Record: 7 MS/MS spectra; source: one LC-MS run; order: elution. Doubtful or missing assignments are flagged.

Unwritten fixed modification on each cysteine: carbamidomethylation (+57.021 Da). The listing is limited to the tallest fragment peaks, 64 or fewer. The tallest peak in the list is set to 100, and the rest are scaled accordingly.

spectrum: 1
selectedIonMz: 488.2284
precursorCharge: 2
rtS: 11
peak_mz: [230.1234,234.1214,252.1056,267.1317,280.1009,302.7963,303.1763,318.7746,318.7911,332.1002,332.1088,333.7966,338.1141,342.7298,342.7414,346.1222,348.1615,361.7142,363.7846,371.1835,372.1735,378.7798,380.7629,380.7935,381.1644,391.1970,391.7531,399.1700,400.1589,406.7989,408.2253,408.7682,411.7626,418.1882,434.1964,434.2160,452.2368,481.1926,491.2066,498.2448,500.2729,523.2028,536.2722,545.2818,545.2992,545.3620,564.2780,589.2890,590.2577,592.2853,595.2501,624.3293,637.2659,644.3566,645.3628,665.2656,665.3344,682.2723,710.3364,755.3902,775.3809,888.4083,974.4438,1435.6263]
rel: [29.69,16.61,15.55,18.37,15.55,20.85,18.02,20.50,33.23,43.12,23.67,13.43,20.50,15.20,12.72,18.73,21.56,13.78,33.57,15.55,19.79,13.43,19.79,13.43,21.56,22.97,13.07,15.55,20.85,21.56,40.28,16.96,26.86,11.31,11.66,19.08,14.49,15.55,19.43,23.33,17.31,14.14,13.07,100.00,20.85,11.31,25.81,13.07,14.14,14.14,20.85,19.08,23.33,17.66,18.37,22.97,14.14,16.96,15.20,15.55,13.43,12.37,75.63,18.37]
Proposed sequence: SDEVHNFK
Estimated probability: 99%
Mass error: -3.6 ppm; Share of listed intensity explained: 22%
Annotation:
- y3, 408.2253
- y4, 545.2818
- y5, 644.3566
- y7, 888.4083
- b3, 332.1088
- b6, 682.2723
- y3-17, 391.1970
- y6-18, 755.3902
- b6-17, 665.2656
- int. VHNF, 498.2448

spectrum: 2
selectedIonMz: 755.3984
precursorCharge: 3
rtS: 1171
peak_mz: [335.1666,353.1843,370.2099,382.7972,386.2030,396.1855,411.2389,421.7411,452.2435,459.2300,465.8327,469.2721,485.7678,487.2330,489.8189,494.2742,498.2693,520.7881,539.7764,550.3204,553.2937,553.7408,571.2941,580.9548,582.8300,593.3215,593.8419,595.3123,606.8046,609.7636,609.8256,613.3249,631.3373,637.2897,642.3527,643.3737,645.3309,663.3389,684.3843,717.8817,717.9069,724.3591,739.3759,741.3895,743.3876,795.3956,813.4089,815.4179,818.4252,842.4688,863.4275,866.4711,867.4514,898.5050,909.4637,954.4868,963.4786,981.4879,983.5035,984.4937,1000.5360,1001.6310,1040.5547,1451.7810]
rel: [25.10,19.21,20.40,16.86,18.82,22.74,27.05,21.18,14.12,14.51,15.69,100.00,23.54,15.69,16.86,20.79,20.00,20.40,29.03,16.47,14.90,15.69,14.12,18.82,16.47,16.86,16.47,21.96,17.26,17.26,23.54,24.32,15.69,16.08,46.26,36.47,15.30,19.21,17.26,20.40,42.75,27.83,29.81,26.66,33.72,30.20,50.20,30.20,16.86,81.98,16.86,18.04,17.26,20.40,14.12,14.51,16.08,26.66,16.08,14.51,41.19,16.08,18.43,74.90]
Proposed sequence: EAAKPSASAPAPSVSASASKPQPK
Estimated probability: 90%
Mass error: -3.3 ppm; Share of listed intensity explained: 38%
Annotation:
- y4, 469.2721
- y8, 842.4688
- y8^2, 421.7411
- y10, 1000.5360
- y13^2, 642.3527
- y15, 1451.7810
- b9, 813.4089
- b11, 981.4879
- b12^2, 539.7764
- y4-17, 452.2435
- y10-17, 983.5035
- y15-17^2, 717.8817
- b8-18, 724.3591
- b9-18, 795.3956
- b11-18, 963.4786

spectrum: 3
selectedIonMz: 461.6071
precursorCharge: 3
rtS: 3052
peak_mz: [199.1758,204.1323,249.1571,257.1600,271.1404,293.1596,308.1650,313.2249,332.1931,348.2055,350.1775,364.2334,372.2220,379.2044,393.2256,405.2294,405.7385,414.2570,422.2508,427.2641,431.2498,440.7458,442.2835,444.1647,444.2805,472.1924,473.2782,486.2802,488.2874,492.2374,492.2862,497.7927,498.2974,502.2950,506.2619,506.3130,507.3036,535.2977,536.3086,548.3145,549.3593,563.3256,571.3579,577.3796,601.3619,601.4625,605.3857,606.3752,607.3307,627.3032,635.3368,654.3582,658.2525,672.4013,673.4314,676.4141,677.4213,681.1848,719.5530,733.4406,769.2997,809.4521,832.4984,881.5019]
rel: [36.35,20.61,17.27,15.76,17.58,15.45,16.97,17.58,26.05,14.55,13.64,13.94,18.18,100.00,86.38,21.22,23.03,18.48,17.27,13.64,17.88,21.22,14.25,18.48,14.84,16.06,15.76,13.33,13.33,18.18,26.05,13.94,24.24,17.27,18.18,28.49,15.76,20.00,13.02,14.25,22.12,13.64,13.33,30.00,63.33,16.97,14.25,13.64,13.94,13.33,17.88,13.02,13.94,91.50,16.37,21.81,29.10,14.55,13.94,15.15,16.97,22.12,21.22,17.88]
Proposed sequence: YILLAHAVAVGAGK
Estimated probability: 99%
Mass error: -6.3 ppm; Share of listed intensity explained: 33%
Annotation:
- y2, 204.1323
- y4, 332.1931
- y5, 431.2498
- y6, 502.2950
- y7, 601.3619
- y8, 672.4013
- y9, 809.4521
- y9^2, 405.2294
- y10^2, 440.7458
- b8, 881.5019
- y3-18, 257.1600
- b3-18, 372.2220
- a2, 249.1571
- int. AHAV, 379.2044

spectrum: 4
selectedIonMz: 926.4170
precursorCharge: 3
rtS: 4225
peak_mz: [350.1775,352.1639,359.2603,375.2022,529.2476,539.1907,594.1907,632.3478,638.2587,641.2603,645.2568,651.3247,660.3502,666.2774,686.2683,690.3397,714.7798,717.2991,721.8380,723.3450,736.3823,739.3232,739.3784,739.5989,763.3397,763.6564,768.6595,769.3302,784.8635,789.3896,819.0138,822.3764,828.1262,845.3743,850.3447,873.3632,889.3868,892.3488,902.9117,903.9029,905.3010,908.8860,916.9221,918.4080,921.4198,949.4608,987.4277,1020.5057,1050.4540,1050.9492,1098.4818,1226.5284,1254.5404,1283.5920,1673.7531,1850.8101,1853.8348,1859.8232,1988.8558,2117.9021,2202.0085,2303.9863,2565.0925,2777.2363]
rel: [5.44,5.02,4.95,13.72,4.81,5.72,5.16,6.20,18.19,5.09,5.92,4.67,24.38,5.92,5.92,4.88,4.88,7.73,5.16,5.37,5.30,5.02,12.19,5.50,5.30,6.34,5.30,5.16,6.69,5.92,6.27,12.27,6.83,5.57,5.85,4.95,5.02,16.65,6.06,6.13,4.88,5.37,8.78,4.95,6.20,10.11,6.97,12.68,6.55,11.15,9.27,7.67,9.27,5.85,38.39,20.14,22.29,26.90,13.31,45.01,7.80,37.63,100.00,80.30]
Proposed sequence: LVGGFWEEGEPNNHIDEDCGYIVK
Estimated probability: 90%
Mass error: -5.3 ppm; Share of listed intensity explained: 55%
Annotation:
- y3, 359.2603
- y6, 739.3784
- y9, 1098.4818
- y14, 1673.7531
- y16, 1859.8232
- y17, 1988.8558
- y18, 2117.9021
- y19, 2303.9863
- y21^2, 1254.5404
- y22, 2565.0925
- b6, 660.3502
- b7, 789.3896
- y18-18^2, 1050.4540
- y18-17^2, 1050.9492
- b16-17^2, 889.3868
- precursor, 2777.2363

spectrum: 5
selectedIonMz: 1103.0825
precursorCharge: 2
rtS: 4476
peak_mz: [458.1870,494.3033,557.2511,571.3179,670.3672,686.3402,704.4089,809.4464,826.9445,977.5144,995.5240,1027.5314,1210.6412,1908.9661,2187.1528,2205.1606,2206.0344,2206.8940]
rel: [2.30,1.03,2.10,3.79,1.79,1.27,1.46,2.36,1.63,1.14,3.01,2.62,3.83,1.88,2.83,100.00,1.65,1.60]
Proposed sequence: VVVSHSLSWPGSLAVDPIGER
Estimated probability: 60%
Annotation:
- y5, 571.3179
- y6, 686.3402
- y12, 1210.6412
- b8, 809.4464
- b9, 995.5240
- b7-18, 704.4089
- b9-18, 977.5144
- precursor, 2205.1606

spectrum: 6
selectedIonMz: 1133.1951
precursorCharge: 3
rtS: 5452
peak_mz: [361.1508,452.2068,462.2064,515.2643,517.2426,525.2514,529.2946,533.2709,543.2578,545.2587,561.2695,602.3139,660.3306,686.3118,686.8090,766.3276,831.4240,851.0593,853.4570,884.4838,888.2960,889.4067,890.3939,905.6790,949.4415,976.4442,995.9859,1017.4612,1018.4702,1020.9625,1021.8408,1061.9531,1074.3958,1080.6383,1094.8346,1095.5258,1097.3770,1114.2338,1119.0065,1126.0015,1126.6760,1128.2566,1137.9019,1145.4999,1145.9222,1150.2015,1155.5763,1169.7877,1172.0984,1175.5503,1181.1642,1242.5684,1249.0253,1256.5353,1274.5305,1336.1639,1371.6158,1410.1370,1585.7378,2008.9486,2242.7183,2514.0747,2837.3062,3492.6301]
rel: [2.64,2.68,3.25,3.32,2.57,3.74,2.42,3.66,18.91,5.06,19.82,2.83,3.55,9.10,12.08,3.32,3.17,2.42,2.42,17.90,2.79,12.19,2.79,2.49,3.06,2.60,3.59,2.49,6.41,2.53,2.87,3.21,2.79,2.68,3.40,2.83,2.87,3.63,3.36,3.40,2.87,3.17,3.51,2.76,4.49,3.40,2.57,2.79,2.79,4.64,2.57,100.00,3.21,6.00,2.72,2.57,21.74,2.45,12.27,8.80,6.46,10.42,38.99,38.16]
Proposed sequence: TVCTVPLIDYIDGSDYTIEPQQGGDEDGLAR
Estimated probability: 90%
Mass error: -1.0 ppm; Share of listed intensity explained: 64%
Annotation:
- y6, 660.3306
- y9, 889.4067
- y10, 1017.4612
- y11, 1145.4999
- y12, 1242.5684
- y13, 1371.6158
- y13^2, 686.3118
- y15, 1585.7378
- y20^2, 1061.9531
- y23, 2514.0747
- y26, 2837.3062
- b3, 361.1508
- b4, 462.2064
- b5, 561.2695
- b8, 884.4838
- y23-17^2, 1249.0253
- y26-18^2, 1410.1370
- b5-18, 543.2578
- b18-18, 2008.9486
- a5, 533.2709
- int. PLIDY, 602.3139
- y13^2+i, 686.8090

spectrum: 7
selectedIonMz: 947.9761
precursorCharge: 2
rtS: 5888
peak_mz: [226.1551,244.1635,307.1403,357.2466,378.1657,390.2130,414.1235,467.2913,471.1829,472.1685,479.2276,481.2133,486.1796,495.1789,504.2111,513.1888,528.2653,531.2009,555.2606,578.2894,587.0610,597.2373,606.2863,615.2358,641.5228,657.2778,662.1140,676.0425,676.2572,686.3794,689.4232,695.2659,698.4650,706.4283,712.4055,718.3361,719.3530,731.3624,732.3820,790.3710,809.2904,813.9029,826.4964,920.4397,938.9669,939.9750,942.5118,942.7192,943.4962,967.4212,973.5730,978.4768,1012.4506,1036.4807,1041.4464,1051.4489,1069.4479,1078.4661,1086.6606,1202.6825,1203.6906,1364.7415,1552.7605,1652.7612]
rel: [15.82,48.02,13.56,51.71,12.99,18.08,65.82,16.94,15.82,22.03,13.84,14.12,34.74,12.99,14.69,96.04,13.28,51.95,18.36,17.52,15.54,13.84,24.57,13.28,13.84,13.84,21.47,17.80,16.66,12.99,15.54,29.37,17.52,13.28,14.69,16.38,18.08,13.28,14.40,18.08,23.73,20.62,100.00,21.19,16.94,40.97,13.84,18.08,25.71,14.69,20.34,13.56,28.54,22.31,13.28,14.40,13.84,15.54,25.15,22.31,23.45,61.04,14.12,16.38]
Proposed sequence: DDNSVYDLFELVQIPK
Estimated probability: 90%
Mass error: +0.9 ppm; Share of listed intensity explained: 43%
Annotation:
- y2, 244.1635
- y3, 357.2466
- y7, 826.4964
- y8, 973.5730
- y9, 1086.6606
- y11, 1364.7415
- b5, 531.2009
- b7, 809.2904
- b9, 1069.4479
- y2-18, 226.1551
- b4-18, 414.1235
- b5-18, 513.1888
- b6-18, 676.2572
- b9-18, 1051.4489
- a9, 1041.4464
- precursor-18^2, 938.9669
- int. VYD, 378.1657

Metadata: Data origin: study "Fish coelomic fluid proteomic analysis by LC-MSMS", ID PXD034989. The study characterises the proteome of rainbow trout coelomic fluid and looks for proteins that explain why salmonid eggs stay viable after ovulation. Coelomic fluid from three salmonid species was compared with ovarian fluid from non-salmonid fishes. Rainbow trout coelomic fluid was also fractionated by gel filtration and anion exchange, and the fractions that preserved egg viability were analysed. The digest was prepared with trypsin. These spectra were measured on timsTOF Pro.